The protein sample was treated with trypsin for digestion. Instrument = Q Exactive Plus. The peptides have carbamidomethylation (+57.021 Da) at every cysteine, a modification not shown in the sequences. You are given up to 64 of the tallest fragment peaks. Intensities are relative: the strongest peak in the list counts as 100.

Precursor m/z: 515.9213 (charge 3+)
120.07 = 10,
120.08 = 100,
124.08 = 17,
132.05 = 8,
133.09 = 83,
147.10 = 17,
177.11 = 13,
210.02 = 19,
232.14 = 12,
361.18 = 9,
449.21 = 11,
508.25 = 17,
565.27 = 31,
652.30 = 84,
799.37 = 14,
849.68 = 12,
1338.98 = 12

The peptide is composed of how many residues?
13 residues.

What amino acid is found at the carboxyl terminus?
That is arginine (R).

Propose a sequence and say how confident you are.
WYVVQAFSGFEGR (prob. 0.99)

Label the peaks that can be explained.
imm. F at 120.08, y2 at 232.14, y3 at 361.18, b3 at 449.21, y4 at 508.25, y5 at 565.27, y6 at 652.30, y7 at 799.37

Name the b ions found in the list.
b3.

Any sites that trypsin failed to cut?
None were missed.

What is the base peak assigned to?
m/z 120.08 = imm. F; the immonium ion of phenylalanine.